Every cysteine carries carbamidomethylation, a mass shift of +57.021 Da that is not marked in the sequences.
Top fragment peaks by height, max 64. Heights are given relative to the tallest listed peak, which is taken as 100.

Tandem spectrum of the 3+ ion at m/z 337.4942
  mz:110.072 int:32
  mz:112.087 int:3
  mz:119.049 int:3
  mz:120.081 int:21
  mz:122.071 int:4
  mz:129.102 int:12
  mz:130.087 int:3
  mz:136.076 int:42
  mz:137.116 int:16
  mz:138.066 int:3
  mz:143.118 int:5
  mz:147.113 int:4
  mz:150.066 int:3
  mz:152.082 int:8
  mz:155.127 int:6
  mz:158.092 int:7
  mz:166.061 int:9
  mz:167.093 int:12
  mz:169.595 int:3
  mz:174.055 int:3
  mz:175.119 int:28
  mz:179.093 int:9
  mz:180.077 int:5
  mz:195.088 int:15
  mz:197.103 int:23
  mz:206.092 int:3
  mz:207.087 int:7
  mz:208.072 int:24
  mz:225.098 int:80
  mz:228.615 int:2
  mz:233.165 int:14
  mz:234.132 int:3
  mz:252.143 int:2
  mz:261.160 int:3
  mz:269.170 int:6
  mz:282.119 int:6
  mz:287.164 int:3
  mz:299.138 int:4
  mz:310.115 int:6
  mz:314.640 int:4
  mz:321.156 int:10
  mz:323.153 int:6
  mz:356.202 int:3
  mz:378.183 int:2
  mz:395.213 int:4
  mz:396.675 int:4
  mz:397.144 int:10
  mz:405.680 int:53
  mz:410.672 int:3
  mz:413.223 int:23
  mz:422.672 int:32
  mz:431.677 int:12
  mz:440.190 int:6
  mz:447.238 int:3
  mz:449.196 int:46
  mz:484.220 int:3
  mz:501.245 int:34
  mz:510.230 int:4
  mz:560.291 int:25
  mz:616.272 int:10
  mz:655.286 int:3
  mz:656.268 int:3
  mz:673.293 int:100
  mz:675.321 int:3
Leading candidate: LSHGDYYR (99%)
PTMs: none | Error: -1.0 ppm | Cleavages seen: 7 of 7 | Source protein: Brefeldin A-inhibited guanine nucleotide-exchange protein 3 (ARFGEF3, Q5TH69) | Species: Homo sapiens | Order not shown by the fragments: none
Peak labels: 110.072: imm(H) | 112.087: imm(R-NH3) | 136.076: imm(Y) | 158.092: y1-NH3 | 167.093: int. HG-CO | 169.595: b3++ | 175.119: y1 | 195.088: int. HG | 197.103: int. SH-CO | 207.087: int. SH-H2O | 225.098: int. SH | 282.119: int. SHG | 310.115: int. HGD | 321.156: y2-NH3 | 396.675: y6-H2O++ | 397.144: int. SHGD | 405.680: y6++ | 440.190: y7-H2O++ | 449.196: y7++ | 484.220: y3-NH3 | 501.245: y3 | 510.230: b5 | 616.272: y4 | 655.286: b6-H2O | 656.268: y5-NH3 | 673.293: b6

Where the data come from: Sample from Homo sapiens. FFPE tissue protein extraction, FASP digestion, Super-SILAC heavy standard spike-in, SAX fractionation into 6 fractions, LC-MS/MS on a Q Exactive. Recorded for this sample: material: prostate tissue, FFPE radical prostatectomy; method: Super-SILAC spike-in standard, Q Exactive; extract: whole cell protein extract, FASP digest, SAX fractionation. The proteins were cleaved with trypsin. The spectra were recorded with HCD fragmentation.